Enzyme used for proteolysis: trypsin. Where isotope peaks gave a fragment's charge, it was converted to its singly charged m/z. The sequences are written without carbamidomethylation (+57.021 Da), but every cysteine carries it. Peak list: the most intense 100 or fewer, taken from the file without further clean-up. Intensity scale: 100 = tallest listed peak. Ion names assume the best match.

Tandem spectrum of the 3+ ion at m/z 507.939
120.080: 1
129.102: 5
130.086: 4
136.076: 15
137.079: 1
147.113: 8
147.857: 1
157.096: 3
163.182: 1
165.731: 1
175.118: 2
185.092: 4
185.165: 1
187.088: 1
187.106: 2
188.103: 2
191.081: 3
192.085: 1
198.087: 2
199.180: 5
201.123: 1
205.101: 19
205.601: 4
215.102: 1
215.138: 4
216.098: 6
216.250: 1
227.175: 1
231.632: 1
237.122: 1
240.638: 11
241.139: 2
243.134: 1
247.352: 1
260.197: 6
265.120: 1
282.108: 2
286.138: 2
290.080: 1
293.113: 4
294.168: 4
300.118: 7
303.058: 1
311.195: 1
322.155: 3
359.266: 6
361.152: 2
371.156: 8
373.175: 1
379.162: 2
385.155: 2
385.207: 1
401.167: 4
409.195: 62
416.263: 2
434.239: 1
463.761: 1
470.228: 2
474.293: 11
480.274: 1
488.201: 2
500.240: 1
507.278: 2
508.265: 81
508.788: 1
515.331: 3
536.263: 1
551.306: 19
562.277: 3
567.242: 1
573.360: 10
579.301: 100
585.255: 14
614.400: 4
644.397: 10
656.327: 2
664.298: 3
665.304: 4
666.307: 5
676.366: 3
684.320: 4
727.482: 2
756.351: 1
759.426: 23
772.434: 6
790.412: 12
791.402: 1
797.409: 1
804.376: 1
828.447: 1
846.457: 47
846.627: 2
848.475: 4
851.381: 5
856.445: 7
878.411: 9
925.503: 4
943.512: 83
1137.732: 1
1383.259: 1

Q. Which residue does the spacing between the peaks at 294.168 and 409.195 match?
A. Here the gap is 115.027, a match for aspartate (D) with its residue mass of 115.027.

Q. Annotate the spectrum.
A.
147.113: y1 +K
260.197: y2 +L
359.266: y3 +V
474.293: y4 +D
573.360: y5 +V
644.397: y6 +A
759.426: y7 +D
846.457: y8 +S
943.512: y9 +P
294.168: b2 +RH
409.195: b3 +D
205.101: b3²⁺
579.301: b5 +VA
878.411: b8 +PSD
129.102: y1-H2O
130.086: y1-NH3
828.447: y8-H2O
925.503: y9-H2O
562.277: b5-NH3
551.306: a5
157.096: PS-CO internal
185.092: PS internal
187.106: DV-CO internal
215.102: DV internal
282.108: PSD-H2O internal
286.138: DVA internal
300.118: PSD internal
371.156: APSD internal
373.175: SDAV internal
385.207: AVDV internal
401.167: DAVD internal
470.228: PSDAV internal
585.255: PSDAVD internal
205.601: b3²⁺ iso1

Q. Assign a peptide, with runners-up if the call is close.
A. {"RHDVAPSDAVDVLK": 0.99}